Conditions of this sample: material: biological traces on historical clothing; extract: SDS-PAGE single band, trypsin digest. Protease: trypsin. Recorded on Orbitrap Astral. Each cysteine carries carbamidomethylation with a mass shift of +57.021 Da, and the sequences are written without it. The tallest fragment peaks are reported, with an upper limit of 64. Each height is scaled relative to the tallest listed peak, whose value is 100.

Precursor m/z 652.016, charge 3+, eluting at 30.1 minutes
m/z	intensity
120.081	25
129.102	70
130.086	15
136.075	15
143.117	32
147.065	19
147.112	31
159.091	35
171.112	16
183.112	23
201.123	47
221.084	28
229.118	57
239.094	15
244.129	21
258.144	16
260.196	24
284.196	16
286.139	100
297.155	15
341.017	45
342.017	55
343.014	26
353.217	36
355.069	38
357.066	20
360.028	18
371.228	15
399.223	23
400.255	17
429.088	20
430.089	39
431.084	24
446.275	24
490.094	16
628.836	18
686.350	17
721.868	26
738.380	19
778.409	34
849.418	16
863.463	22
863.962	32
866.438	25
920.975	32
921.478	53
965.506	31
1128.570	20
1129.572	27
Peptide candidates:
#1 IDGILADKYVQYEWLK	99%
Monoisotopic mass: 1953.0248 Da
Share of listed intensity explained: 66%
Cleavages seen: 14 of 15
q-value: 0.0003
Measured neutral mass: 1953.026 Da
Fragment annotation:
147.112	y1 +K
260.196	y2 +L
446.275	y3 +W
738.380	y5 +YE
866.438	y6 +Q
965.506	y7 +V
1128.570	y8 +Y
628.836	y9(2+) +K
686.350	y10(2+) +D
721.868	y11(2+) +A
778.409	y12(2+) +L
863.463	y14(2+) +GI
920.975	y15(2+) +D
229.118	b2 +ID
286.139	b3 +G
399.223	b4 +I
129.102	y1-H2O
130.086	y1-NH3
849.418	y6-NH3
201.123	a2
258.144	a3
371.228	a4
143.117	internal GI-CO
171.112	internal GI
244.129	internal DK
284.196	internal GIL
136.075	immonium Y
159.091	immonium W
863.962	y14(2+)+i
921.478	y15(2+)+i
1129.572	y8+i